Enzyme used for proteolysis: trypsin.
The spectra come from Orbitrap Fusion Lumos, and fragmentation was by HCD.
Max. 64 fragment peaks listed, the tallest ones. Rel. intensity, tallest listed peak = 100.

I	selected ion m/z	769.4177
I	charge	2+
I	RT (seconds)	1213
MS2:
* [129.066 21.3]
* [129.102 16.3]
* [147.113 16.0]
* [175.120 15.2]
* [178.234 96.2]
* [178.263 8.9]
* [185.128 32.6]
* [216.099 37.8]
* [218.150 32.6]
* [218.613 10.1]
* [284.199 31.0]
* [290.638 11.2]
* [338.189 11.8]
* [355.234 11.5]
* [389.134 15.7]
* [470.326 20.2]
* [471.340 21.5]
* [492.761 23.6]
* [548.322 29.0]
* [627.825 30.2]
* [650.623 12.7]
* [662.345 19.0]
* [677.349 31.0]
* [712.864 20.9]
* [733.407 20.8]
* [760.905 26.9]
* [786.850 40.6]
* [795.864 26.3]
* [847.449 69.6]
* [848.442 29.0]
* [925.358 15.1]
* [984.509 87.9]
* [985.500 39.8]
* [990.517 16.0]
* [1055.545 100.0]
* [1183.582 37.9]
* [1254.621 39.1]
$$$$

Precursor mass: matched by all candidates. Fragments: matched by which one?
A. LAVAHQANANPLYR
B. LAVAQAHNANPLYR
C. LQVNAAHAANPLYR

LAVAQAHNANPLYR, choice B.

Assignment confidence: secure, 99%
Labelled peaks: y_1 (175.120), b_2 (185.128), b_3 (284.199), y_2 (338.189), b_4 (355.234), y_8^2 (492.761), y_4 (548.322), y_11^2 (627.825), y_12^2 (677.349), y_13^2 (712.864), y_6 (733.407), precursor-NH3^2 (760.905), y_7 (847.449), y_8 (984.509), b_10 (990.517), y_9 (1055.545), y_10 (1183.582), y_11 (1254.621)